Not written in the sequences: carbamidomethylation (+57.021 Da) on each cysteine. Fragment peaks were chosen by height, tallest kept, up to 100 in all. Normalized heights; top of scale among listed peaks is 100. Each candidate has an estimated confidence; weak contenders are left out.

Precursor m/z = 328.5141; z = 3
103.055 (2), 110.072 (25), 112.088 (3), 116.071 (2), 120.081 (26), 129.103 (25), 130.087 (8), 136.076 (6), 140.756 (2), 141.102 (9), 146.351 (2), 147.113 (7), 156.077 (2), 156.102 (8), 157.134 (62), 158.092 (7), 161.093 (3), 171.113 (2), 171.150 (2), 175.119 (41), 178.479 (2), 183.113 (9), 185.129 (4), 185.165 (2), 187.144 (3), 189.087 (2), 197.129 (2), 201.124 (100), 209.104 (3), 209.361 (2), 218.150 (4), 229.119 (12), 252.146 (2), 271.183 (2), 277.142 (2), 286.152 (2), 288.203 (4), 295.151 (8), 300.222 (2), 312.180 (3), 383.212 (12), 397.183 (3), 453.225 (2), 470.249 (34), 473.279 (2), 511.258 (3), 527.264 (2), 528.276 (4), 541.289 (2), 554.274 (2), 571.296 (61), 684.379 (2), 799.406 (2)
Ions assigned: [(175.119, "y1"), (312.180, "y2"), (383.212, "y3"), (470.249, "y4"), (571.296, "y5"), (286.152, "y5²⁺"), (684.379, "y6"), (799.406, "y7"), (185.129, "b2"), (158.092, "y1-NH3"), (295.151, "y2-NH3"), (453.225, "y4-NH3"), (554.274, "y5-NH3"), (277.142, "y5-H2O²⁺"), (157.134, "a2"), (161.093, "internal TS-CO"), (189.087, "internal TS"), (201.124, "internal LD-CO"), (209.104, "internal AH"), (229.119, "internal LD"), (397.183, "internal TSAH"), (110.072, "imm(H)"), (112.088, "imm(R-NH3)")]
Putative IDs:
  ALDITSAHR (99%)
PTMs: none
Formula: C41H70N14O14
Error: +0.9 ppm
Matched intensity: 73%
Cleavages seen: 7 of 8
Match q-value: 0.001
Precursor neutral mass: 982.520 Da
Cleavage: one end was not made by the enzyme

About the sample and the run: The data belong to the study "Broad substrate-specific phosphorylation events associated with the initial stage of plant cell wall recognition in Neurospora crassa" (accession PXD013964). Sample from Neurospora crassa. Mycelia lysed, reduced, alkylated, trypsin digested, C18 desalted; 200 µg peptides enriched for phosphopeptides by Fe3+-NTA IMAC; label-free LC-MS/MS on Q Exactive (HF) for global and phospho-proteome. The sample: strain: FGSC 2489; genotype: wild type; medium: Vogel's salts, pre-grown on 2% sucrose; treatment: D-xylose; dose: 2 mM; time: 2 minute. The enzyme used for digestion was trypsin.